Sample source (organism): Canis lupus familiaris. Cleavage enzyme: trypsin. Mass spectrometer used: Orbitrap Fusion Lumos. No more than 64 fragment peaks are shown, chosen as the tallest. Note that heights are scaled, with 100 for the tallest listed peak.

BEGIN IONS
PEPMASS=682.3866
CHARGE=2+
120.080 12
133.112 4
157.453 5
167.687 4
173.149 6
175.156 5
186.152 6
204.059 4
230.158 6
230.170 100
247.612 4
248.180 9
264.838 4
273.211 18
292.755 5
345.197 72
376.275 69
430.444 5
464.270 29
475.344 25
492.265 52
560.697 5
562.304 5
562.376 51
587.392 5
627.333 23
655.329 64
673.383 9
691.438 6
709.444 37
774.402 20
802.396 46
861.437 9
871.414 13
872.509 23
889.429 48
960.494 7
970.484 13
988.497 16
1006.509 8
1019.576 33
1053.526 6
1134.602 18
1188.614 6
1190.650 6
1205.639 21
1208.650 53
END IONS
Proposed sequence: [+229.1629]-DFYFSVK[+229.1629] (99%)
Molecular formula: C61[13C]8H100N10[15N]2O16 | Calculated mass: 1362.7589 Da | Error: -0.2 ppm | Bonds covered: 6 of 6 | Precursor neutral mass: 1362.759 Da | Stretches of unproven order: none
Ions assigned: 230.170 [intact tag], 345.197 [b1], 376.275 [y1], 655.329 [b3], 492.265 [b2], 562.376 [y3], 889.429 [b5], 802.396 [b4], 709.444 [y4], 1019.576 [y6], 464.270 [a2], 475.344 [y2], 627.333 [a3], 872.509 [y5], 774.402 [a4], 988.497 [b6], 871.414 [b5-H2O], 970.484 [b6-H2O], 120.080 [F immonium], 673.383 [prec-H2O(2+)], 861.437 [a5], 691.438 [y4-H2O]